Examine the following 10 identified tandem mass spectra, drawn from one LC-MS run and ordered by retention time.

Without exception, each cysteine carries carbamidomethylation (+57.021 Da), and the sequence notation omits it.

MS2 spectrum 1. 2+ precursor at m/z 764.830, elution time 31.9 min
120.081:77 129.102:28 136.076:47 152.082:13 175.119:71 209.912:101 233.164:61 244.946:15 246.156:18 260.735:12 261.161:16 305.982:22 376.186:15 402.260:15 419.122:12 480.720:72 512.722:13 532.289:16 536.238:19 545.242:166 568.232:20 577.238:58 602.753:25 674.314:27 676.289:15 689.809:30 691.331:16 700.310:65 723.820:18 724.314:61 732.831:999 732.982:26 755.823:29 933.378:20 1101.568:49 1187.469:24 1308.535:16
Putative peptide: LFDEGM(+15.99)ECEARR
Chance of being right: 99%
Labelled peaks:
mz,ion
120.081,immonium F
175.119,y1
233.164,a2
261.161,b2
376.186,b3
402.260,y3
480.720,y8-CH4SO++
512.722,y8++
545.242,y9-CH4SO++
568.232,y9-H2O++
577.238,y9++
674.314,y5-NH3
691.331,y5
732.831,precursor-CH4SO++
755.823,precursor-H2O++

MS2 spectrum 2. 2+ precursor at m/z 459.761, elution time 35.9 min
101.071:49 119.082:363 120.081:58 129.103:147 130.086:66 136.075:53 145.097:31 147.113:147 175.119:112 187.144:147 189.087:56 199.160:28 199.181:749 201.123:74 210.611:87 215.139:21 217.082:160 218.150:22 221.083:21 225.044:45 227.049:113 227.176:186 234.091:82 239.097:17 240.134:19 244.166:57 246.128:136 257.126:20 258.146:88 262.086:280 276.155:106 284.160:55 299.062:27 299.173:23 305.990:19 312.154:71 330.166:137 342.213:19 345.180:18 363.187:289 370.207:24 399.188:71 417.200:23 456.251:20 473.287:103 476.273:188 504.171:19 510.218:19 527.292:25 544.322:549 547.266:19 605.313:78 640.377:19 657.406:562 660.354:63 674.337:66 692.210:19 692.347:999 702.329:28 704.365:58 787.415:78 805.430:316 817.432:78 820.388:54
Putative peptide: ILSELSEK
Chance of being right: 99%
Labelled peaks:
mz,ion
129.103,y1-H2O
130.086,y1-NH3
147.113,y1
189.087,internal SE-CO
199.181,a2
201.123,internal LS
217.082,internal SE
227.176,b2
258.146,y2-H2O
276.155,y2
312.154,internal LSE-H2O
330.166,internal LSE
345.180,y3-H2O
363.187,y3
417.200,internal SELS
476.273,y4
605.313,y5
674.337,y6-H2O
692.347,y6
787.415,y7-H2O
805.430,y7
Apparently also in the isolation window: TCIANALR (2+), giving y1 175.119, b2 262.086, y4 473.287, y5 544.322, y6 657.406, y7 817.432

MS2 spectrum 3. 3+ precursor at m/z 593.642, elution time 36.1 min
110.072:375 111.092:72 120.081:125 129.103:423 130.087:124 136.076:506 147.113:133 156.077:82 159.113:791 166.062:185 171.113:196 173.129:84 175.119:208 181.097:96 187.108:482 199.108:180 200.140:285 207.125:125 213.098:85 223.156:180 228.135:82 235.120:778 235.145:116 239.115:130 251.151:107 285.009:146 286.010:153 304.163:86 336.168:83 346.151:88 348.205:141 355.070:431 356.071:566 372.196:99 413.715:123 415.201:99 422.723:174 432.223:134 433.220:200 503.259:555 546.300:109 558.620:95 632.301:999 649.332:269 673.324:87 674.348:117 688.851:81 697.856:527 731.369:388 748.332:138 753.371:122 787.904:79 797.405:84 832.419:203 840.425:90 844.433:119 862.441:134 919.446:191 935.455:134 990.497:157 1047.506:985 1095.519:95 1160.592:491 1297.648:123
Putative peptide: VSPTPHIGASTVEAQER
Chance of being right: 99%
Labelled peaks:
mz,ion
110.072,immonium H
159.113,a2
171.113,internal IG
175.119,y1
181.097,internal PT-H2O
187.108,b2
199.108,internal PT
207.125,internal PH-CO
223.156,internal HI-CO
235.120,internal PH
251.151,internal HI
304.163,y2
336.168,internal TPH
348.205,internal PHI
415.201,y3-NH3
432.223,y3
433.220,internal PTPH
503.259,y4
546.300,internal PTPHI
632.301,y5
649.332,y12++
674.348,b14++
688.851,y13-H2O++
697.856,y13++
731.369,y6
787.904,y15-H2O++
832.419,y7
840.425,y16++
919.446,y8
990.497,y9
1047.506,y10
1160.592,y11
1297.648,y12

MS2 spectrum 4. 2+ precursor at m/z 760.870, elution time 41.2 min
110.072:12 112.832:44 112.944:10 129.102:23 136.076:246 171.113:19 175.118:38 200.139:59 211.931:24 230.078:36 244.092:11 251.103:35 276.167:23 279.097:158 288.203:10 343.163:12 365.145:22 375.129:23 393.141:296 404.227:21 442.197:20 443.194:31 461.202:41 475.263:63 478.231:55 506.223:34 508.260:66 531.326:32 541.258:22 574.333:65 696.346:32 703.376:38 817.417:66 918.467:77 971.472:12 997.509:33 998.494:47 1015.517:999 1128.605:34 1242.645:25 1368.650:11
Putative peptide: YDNLPTNEVAQTR
Chance of being right: 99%
Labelled peaks:
mz,ion
136.076,immonium Y
171.113,internal VA
175.118,y1
230.078,internal DN
244.092,internal NE
251.103,a2
276.167,y2
279.097,b2
343.163,internal DNL
365.145,a3
375.129,b3-H2O
393.141,b3
404.227,y3
475.263,y4
478.231,a4
506.223,b4
508.260,y9++
574.333,y5
703.376,y6
817.417,y7
918.467,y8
997.509,y9-H2O
998.494,y9-NH3
1015.517,y9
1128.605,y10
1242.645,y11

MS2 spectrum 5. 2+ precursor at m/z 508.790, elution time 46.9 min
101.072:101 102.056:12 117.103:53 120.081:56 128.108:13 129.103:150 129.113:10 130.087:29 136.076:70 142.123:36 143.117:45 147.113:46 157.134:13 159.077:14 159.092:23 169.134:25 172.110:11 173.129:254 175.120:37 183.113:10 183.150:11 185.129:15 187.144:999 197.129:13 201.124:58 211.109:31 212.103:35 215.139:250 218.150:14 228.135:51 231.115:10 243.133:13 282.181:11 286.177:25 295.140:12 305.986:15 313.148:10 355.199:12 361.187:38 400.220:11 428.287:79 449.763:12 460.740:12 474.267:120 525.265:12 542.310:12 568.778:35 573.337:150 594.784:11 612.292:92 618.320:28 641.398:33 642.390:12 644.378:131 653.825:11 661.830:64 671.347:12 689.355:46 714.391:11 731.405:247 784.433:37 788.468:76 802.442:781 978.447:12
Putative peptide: TIASAVGREI
Chance of being right: 99%
Labelled peaks:
mz,ion
102.056,immonium E
129.113,immonium R
157.134,internal IA-CO
159.077,internal AS
185.129,internal IA
187.144,a2
197.129,b2-H2O
215.139,b2
228.135,internal AVG
243.133,y2-H2O
286.177,b3
355.199,b4-H2O
400.220,y3-NH3
474.267,y4
573.337,y5
644.378,y6
731.405,y7
784.433,y8-H2O
802.442,y8

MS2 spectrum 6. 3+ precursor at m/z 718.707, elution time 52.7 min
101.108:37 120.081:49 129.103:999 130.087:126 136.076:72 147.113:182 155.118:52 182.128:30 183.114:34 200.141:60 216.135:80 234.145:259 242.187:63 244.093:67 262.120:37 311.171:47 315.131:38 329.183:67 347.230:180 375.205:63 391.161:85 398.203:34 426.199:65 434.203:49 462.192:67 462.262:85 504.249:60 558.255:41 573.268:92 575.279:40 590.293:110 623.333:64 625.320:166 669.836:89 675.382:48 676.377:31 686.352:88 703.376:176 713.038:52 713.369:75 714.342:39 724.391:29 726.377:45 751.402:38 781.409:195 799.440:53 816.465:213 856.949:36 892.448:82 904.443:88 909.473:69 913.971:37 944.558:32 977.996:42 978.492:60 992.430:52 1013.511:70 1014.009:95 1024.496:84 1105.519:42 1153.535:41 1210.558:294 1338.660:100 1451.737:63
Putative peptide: KAENFIIKGEDQGVYDLSK
Chance of being right: 99%
Labelled peaks:
mz,ion
101.108,a1
120.081,immonium F
129.103,y1-H2O
130.087,y1-NH3
136.076,immonium Y
147.113,y1
182.128,b2-H2O
183.114,b2-NH3
200.141,b2
216.135,y2-H2O
234.145,y2
242.187,internal IK
244.093,internal EN
262.120,internal NF
311.171,b3-H2O
315.131,internal AEN
329.183,b3
347.230,y3
375.205,internal NFI
391.161,internal ENF
426.199,b4-NH3
462.262,y4
504.249,internal ENFI
573.268,b5-NH3
590.293,b5
623.333,b11++
625.320,y5
669.836,y12++
675.382,a6
686.352,b6-NH3
703.376,b6
713.038,precursor-NH3+++
713.369,precursor-NH3+++ isotope
724.391,y6
726.377,y13++
781.409,y7
799.440,b7-NH3
816.465,b7
892.448,y8-NH3
904.443,b16++
909.473,y8
944.558,b8
977.996,y17++
978.492,y17++ isotope
1013.511,y18++
1014.009,y18++ isotope
1024.496,y9
1153.535,y10
1210.558,y11
1338.660,y12
1451.737,y13

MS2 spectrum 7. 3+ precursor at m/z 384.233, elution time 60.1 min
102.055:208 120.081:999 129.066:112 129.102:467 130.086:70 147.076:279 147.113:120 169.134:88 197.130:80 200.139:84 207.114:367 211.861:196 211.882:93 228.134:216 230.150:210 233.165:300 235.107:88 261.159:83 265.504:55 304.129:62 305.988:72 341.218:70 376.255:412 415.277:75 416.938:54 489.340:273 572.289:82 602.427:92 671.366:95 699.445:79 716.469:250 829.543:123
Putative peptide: SSFLNIITKK
Chance of being right: 99%
Labelled peaks:
mz,ion
120.081,immonium F
129.102,y1-H2O
130.086,y1-NH3
147.076,a2
147.113,y1
200.139,internal LN-CO
207.114,internal SF-CO
228.134,internal LN
230.150,internal TK
233.165,internal FL-CO
235.107,internal SF
261.159,internal FL
304.129,b3-H2O
341.218,internal LNI
376.255,y3
415.277,y7++
489.340,y4
602.427,y5
699.445,y6-NH3
716.469,y6
829.543,y7

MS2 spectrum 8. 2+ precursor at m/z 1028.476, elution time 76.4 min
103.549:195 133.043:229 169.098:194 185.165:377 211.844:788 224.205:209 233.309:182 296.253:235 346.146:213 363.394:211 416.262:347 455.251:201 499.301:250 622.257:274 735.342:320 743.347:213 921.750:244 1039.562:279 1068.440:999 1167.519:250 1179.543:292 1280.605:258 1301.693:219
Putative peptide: IVDAM(+15.99)TELVSMDICEDAK
Chance of being right: 90%
Labelled peaks:
mz,ion
133.043,immonium C(cam)
185.165,a2
622.257,y5
735.342,y6
1068.440,y9
1167.519,y10
1280.605,y11

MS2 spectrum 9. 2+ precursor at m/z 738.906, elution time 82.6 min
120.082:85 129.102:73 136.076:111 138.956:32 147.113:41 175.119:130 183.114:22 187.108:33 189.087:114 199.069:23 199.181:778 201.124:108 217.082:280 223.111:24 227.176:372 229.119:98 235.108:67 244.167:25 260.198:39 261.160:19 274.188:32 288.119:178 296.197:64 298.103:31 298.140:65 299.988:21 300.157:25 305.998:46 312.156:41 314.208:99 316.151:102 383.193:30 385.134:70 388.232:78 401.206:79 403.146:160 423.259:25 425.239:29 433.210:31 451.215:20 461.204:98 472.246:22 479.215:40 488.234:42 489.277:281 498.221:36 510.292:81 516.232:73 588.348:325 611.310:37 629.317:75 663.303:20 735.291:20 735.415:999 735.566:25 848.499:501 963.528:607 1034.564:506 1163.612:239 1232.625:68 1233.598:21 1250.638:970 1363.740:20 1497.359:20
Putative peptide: LLSEADIFVTNVR
Chance of being right: 99%
Labelled peaks:
mz,ion
120.082,immonium F
175.119,y1
183.114,internal LS-H2O
189.087,internal SE-CO
199.181,a2
201.124,internal LS
217.082,internal SE
227.176,b2
229.119,internal DI
261.160,internal IF
274.188,y2
288.119,internal SEA
296.197,b3-H2O
300.157,internal ADI
314.208,b3
388.232,y3
401.206,internal LSEA
403.146,internal SEAD
425.239,b4-H2O
489.277,y4
588.348,y5
611.310,b6-H2O
629.317,b6
735.415,y6
848.499,y7
963.528,y8
1034.564,y9
1163.612,y10
1232.625,y11-H2O
1250.638,y11

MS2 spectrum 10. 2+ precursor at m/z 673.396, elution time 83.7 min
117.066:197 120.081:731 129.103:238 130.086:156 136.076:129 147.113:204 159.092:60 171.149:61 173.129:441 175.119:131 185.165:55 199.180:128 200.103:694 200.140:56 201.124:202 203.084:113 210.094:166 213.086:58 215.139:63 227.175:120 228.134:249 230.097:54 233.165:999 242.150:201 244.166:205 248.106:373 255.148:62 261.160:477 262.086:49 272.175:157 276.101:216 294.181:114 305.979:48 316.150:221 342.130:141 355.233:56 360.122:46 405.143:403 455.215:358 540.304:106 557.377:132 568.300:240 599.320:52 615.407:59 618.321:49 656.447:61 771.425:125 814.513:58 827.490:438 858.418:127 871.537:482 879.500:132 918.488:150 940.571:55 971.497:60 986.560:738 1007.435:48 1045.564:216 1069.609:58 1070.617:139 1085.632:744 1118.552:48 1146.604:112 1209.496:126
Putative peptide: FIVDGGTVVLAVR
Chance of being right: 99%
Labelled peaks:
mz,ion
120.081,immonium F
175.119,y1
233.165,a2
261.160,b2
557.377,y5
656.447,y6
814.513,y8
871.537,y9
986.560,y10
1085.632,y11

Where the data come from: Origin (species): Clostridioides difficile 630. The digest was prepared with trypsin. Mass spectrometer: Q Exactive HF. Fragmentation method: HCD.